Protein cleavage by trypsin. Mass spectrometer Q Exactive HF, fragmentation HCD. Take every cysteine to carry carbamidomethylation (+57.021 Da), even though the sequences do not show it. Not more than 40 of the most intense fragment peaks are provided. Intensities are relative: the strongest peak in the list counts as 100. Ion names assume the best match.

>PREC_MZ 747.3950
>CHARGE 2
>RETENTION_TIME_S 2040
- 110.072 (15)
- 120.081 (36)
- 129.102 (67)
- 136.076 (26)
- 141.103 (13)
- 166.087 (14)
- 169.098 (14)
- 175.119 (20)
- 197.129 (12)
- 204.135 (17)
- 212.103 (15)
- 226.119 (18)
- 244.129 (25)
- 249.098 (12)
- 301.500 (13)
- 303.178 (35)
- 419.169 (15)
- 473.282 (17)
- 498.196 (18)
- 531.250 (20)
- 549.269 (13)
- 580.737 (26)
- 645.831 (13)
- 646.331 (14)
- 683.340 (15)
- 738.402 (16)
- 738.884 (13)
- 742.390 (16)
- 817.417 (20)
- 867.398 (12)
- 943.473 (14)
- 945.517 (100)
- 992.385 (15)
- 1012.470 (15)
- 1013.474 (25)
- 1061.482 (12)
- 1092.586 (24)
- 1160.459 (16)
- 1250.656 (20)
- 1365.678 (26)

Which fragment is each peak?
y2 +GK = 204.135, y8 = 945.517, y9 +F = 1092.586, y11 +GT = 1250.656, y12 +D = 1365.678, y12²⁺ = 683.340, b2 +KD = 244.129, b5 +GTF = 549.269, b11²⁺ = 645.831, y1-H2O = 129.102, b2-H2O = 226.119, b5-H2O = 531.250, parent-NH3²⁺ = 738.884, int PYLRPD = 742.390, immonium F = 120.081, immonium Y = 136.076, b11²⁺+i = 646.331

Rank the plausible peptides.
KDGTFPYLRPDGK (prob. 99%)

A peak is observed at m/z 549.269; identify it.
What appears at m/z 549.269 is b5, namely the first 5 residues (KDGTF), charge 1+.

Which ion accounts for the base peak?
The signal at m/z 945.517 corresponds to y8, namely the last 8 residues (PYLRPDGK), charge 1+.

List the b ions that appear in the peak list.
b2, b5 and b11.

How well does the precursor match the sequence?
Compared with the calculated m/z (747.3910), the error amounts to +5.4 ppm.